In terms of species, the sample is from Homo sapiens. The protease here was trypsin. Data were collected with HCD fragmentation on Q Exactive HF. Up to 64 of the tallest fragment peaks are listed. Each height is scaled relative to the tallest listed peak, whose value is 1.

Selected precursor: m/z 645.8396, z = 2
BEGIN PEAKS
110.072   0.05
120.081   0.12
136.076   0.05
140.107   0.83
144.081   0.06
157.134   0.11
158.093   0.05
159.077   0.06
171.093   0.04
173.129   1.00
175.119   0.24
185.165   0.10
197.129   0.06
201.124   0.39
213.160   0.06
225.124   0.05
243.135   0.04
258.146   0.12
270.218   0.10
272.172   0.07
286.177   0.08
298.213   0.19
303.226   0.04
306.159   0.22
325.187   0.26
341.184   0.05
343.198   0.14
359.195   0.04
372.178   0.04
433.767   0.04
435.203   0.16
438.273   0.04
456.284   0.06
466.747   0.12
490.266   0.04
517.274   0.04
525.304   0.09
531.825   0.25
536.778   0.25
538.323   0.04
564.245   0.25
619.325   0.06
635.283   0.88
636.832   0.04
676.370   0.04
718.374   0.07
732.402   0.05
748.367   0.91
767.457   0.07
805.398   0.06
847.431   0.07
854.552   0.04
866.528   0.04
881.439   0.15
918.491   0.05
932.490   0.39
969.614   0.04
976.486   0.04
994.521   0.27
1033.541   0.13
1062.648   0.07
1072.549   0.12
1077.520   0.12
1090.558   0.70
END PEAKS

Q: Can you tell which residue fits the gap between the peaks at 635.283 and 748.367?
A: A gap of 113.084 fits leucine or isoleucine (L/I), residue mass 113.084.

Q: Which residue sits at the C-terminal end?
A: Arginine (R).

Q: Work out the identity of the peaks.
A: 175.119 y1 | 306.159 y2 | 435.203 y3 | 564.245 y4 | 635.283 y5 | 748.367 y6 | 932.490 y7 | 466.747 y7²⁺ | 1033.541 y8 | 517.274 y8²⁺ | 1090.558 y9 | 201.124 b2 | 258.146 b3 | 359.195 b4 | 158.093 y1-NH3 | 1072.549 y9-H2O | 536.778 y9-H2O²⁺ | 341.184 b4-H2O | 525.304 b5-H2O | 173.129 a2 | 636.832 precursor-H2O²⁺ | 159.077 GT internal | 270.218 K[+56.0262]L-CO internal | 286.177 TK[+56.0262] internal | 298.213 K[+56.0262]L internal | 325.187 GTK[+56.0262]-H2O internal | 343.198 GTK[+56.0262] internal | 456.284 LGTK[+56.0262] internal

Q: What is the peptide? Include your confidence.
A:
* SLGTK[+56.0262]LAEEMR: 0.90